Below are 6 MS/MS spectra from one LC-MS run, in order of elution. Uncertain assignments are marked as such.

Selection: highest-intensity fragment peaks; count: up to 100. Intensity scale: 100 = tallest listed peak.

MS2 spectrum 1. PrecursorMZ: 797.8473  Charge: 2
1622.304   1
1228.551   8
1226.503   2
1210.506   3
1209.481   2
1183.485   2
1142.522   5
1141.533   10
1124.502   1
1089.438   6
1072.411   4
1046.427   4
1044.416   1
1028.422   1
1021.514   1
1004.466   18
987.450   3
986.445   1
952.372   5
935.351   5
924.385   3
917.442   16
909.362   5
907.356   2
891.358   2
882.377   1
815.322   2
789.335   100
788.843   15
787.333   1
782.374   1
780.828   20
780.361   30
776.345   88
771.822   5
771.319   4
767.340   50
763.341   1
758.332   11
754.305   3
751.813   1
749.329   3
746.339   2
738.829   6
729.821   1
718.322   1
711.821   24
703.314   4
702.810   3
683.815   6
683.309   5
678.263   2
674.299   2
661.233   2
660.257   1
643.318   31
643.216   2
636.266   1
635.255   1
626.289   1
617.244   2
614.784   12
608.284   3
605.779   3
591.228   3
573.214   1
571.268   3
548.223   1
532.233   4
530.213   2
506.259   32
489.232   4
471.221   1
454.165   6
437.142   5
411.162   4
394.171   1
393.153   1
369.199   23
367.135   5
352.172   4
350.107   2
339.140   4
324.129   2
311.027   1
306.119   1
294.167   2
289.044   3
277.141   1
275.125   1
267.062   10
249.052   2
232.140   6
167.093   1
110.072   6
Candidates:
- (carb)-EGHSHSHHHHHRG: 0.99
PTMs: carbamylation on the N-terminus
Explained intensity: 59%
Neutral mass: 1593.680 Da
Order not fixed by the main ion series: R12-G13
Annotated peaks: y2 = 232.140, y3 = 369.199, y4 = 506.259, y5 = 643.318, y6 = 780.361, y7 = 917.442, y8 = 1004.466, y9 = 1141.533, y9^2+ = 571.268, y10 = 1228.551, y10^2+ = 614.784, y11^2+ = 683.309, y12^2+ = 711.821, b3 = 367.135, b4 = 454.165, b5 = 591.228, b6 = 678.263, b7 = 815.322, b8 = 952.372, b9 = 1089.438, b10 = 1226.503, y3-NH3 = 352.172, y4-NH3 = 489.232, y5-NH3 = 626.289, y6-NH3 = 763.341, y8-H2O = 986.445, y8-NH3 = 987.450, y9-NH3 = 1124.502, y10-H2O^2+ = 605.779, y11-H2O^2+ = 674.299, y12-H2O^2+ = 702.810, y12-NH3^2+ = 703.314, b5-H2O = 573.214, b6-H2O = 660.257, b12-NH3^2+ = 751.813, a3 = 339.140, a8 = 924.385, p-H2O^2+ = 788.843, p-NH3^2+ = 789.335, int. HH = 275.125, int. HR = 294.167, imm H = 110.072, y11^2+ isotope = 683.815

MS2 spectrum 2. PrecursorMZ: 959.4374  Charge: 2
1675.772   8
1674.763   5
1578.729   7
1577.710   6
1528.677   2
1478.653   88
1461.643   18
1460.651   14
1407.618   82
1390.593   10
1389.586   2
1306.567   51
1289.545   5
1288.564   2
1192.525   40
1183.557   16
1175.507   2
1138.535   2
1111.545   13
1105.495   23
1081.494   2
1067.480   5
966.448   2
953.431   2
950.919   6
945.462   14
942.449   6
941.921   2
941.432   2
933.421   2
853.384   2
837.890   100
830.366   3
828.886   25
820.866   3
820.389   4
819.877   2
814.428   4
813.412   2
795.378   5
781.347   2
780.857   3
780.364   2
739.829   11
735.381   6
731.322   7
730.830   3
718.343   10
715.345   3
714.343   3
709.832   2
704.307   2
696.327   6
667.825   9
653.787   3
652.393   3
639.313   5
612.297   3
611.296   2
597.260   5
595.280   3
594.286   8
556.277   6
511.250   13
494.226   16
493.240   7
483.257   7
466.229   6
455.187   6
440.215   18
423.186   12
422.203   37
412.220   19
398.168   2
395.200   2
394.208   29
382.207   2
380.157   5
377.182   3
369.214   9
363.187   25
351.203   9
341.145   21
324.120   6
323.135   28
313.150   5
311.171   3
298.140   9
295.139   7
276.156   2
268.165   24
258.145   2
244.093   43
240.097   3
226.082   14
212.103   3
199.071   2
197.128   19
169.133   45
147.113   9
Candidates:
- ENPVATNSC(cam)KSEKLPED: 0.90
PTMs: carbamidomethylation on C9
Explained intensity: 65%
Neutral mass: 1916.860 Da
Order not fixed by the main ion series: E1-N2, N7-D17
Annotated peaks: y12 = 1407.618, y13 = 1478.653, y13^2+ = 739.829, y15^2+ = 837.890, b2 = 244.093, b3 = 341.145, b4 = 440.215, b5 = 511.250, b6 = 612.297, y10-NH3 = 1175.507, y11-H2O = 1288.564, y11-NH3 = 1289.545, y12-NH3 = 1390.593, y13-H2O = 1460.651, y13-NH3 = 1461.643, y13-H2O^2+ = 730.830, y13-NH3^2+ = 731.322, y14-H2O^2+ = 780.364, y14-NH3^2+ = 780.857, y15-H2O^2+ = 828.886, b2-H2O = 226.082, b3-H2O = 323.135, b3-NH3 = 324.120, b4-H2O = 422.203, b4-NH3 = 423.186, b5-H2O = 493.240, b5-NH3 = 494.226, b6-H2O = 594.286, b6-NH3 = 595.280, b8-H2O = 795.378, b13-H2O^2+ = 714.343, b15-NH3^2+ = 819.877, a3 = 313.150, a4 = 412.220, a5 = 483.257, p-NH3^2+ = 950.919, int. PV-CO = 169.133, int. PV = 197.128, int. NP = 212.103, int. EK = 258.145, int. PVA = 268.165, int. NPV = 311.171, int. PVAT = 369.214, int. NPVA = 382.207

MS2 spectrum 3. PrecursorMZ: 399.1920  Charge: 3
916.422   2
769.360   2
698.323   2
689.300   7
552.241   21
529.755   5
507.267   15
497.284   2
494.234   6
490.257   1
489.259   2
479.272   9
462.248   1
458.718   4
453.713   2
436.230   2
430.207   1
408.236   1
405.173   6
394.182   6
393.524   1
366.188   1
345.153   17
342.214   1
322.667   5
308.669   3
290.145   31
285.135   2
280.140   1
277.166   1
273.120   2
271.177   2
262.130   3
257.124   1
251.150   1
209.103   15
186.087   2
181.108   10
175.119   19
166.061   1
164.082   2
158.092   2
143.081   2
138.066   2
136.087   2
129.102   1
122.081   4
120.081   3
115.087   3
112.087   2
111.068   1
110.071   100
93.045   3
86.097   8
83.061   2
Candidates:
- HAAGGLHFDDR: 0.99
PTMs: none
Explained intensity: 89%
Neutral mass: 1194.554 Da
Order not fixed by the main ion series: none
Annotated peaks: y1 = 175.119, y2 = 290.145, y3 = 405.173, y4 = 552.241, y5 = 689.300, y5^2+ = 345.153, y7^2+ = 430.207, y8 = 916.422, y8^2+ = 458.718, y9^2+ = 494.234, y10^2+ = 529.755, b2 = 209.103, b3 = 280.140, b5 = 394.182, b6 = 507.267, b7^2+ = 322.667, b9^2+ = 453.713, y1-NH3 = 158.092, y2-NH3 = 273.120, b3-H2O = 262.130, b6-H2O = 489.259, a2 = 181.108, a5 = 366.188, a6 = 479.272, int. AA-CO = 115.087, int. AA = 143.081, int. AGG = 186.087, int. LH = 251.150, int. AAGG = 257.124, int. HF = 285.135, imm L/I = 86.097, imm H = 110.071, imm R-NH3 = 112.087, imm F = 120.081

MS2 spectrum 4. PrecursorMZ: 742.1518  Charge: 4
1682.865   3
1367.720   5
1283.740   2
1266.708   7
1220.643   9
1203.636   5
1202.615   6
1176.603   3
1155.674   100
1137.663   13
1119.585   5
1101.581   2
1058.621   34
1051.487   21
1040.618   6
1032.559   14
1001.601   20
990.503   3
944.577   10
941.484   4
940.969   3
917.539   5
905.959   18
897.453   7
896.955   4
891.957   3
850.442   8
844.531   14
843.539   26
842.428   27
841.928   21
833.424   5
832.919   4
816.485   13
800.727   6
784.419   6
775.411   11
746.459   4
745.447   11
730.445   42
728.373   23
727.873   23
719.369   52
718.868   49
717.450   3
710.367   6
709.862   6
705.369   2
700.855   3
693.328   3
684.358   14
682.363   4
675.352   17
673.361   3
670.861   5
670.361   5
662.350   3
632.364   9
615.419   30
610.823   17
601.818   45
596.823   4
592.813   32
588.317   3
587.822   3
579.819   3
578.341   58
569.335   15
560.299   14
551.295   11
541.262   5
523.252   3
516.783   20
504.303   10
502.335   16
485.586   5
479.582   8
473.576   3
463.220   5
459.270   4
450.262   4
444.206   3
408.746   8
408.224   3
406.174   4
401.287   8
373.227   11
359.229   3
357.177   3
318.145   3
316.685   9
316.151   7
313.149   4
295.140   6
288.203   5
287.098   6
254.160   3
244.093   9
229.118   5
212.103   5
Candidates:
- RPLHQLATDSTFSLDQPGGTLDLTLIR: 0.99
PTMs: none
Explained intensity: 80%
Neutral mass: 2964.578 Da
Order not fixed by the main ion series: R1-P2, L3-H4, T20-L21, I26-R27
Annotated peaks: y2 = 288.203, y3 = 401.287, y4 = 502.335, y5 = 615.419, y6 = 730.445, y8 = 944.577, y9 = 1001.601, y10 = 1058.621, y11 = 1155.674, y11^2+ = 578.341, y12 = 1283.740, b2 = 254.160, b4 = 504.303, b5 = 632.364, b5^2+ = 316.685, b6 = 745.447, b6^2+ = 373.227, b7 = 816.485, b7^2+ = 408.746, b8 = 917.539, b8^2+ = 459.270, b9 = 1032.559, b9^2+ = 516.783, b10 = 1119.585, b10^2+ = 560.299, b11 = 1220.643, b11^2+ = 610.823, b12 = 1367.720, b12^2+ = 684.358, b13^2+ = 727.873, b13^3+ = 485.586, b14^2+ = 784.419, b15 = 1682.865, b15^2+ = 841.928, b16^2+ = 905.959, y10-H2O = 1040.618, y11-H2O = 1137.663, y11-H2O^2+ = 569.335, y12-NH3 = 1266.708, b8-H2O^2+ = 450.262, b10-H2O = 1101.581, b10-H2O^2+ = 551.295, b11-H2O^2+ = 601.818, b12-H2O^2+ = 675.352, b13-H2O^2+ = 718.868, b14-H2O^2+ = 775.411, b15-H2O^2+ = 832.919, b16-H2O^2+ = 896.955, b16-NH3^2+ = 897.453, a6 = 717.450, int. PGG = 212.103, int. LD = 229.118, int. DQ = 244.093, int. PGGT = 313.149, int. SLD = 316.151, int. LDQ = 357.177, int. SLDQ = 444.206, int. FSLD = 463.220, int. PGGTLD = 541.262, b13-H2O^2+ isotope = 719.369, b13^2+ isotope = 728.373, b15-H2O^2+ isotope = 833.424, b15^2+ isotope = 842.428

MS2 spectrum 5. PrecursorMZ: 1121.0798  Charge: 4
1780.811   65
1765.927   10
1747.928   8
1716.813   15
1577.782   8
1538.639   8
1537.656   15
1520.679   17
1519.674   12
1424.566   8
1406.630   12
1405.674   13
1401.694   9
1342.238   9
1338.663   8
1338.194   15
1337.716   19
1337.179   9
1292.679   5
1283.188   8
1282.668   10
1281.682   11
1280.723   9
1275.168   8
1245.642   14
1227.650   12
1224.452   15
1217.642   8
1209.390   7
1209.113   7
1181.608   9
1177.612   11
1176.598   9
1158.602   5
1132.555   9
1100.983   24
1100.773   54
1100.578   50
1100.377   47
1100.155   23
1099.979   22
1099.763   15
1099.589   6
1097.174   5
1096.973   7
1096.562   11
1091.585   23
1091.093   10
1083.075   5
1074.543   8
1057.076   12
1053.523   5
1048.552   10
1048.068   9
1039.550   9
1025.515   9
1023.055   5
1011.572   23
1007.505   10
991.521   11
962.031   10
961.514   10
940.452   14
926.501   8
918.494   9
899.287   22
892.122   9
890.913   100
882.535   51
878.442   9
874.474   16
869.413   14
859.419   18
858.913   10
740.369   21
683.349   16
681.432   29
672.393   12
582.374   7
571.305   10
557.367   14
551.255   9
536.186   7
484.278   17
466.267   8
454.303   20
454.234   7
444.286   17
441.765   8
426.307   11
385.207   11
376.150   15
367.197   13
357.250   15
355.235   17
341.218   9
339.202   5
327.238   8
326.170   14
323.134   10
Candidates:
- FSQKGLALVQVKQENISFLSPSSLVPYDC(cam)SM(ox)EPIDLSIPK: 0.90
PTMs: carbamidomethylation on C29 and oxidation on M31
Explained intensity: 38%
Neutral mass: 4480.290 Da
Order not fixed by the main ion series: F1-S20, P21-L24, P26-Y27, P33-I34, I38-K40
Annotated peaks: y3 = 357.250, y4 = 444.286, y5 = 557.367, y6 = 672.393, y8 = 882.535, y8^2+ = 441.765, y9 = 1011.572, y10 = 1158.602, y11 = 1245.642, y12 = 1405.674, y13 = 1520.679, y15 = 1780.811, y15^2+ = 890.913, y16^2+ = 940.452, y20^2+ = 1132.555, y10-NH3^2+ = 571.305, y11-H2O = 1227.650, y15-CH4SO = 1716.813, y15-CH4SO^2+ = 858.913, b19-H2O^2+ = 1057.076, b25-H2O^2+ = 1342.238, int. PID = 326.170, int. LVQ = 341.218, int. GLAL = 355.235, int. PYD = 376.150, int. LSPS = 385.207, int. PSSLV = 484.278, int. PYDC(cam) = 536.186, y15-CH4SO^2+ isotope = 859.419

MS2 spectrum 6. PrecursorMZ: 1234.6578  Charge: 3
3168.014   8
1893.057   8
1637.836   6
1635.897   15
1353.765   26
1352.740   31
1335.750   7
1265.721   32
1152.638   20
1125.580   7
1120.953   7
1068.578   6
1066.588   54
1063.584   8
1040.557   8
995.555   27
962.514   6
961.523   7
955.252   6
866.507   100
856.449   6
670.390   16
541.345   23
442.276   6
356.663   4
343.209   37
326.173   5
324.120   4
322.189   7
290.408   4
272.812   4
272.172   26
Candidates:
- (ac)-SASTKSLQELFLAHILSPWGAEVKAEPVEVVAPR: 0.60
Neutral mass: 3700.952 Da
Annotated peaks: y2 = 272.172, y3 = 343.209, y4 = 442.276, y5 = 541.345, y6 = 670.390, y8 = 866.507, y9 = 995.555, y10 = 1066.588, int. LAH = 322.189, int. EPV = 326.173

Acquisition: The origin of the sample is Homo sapiens. The technique used to fragment the peptides was HCD.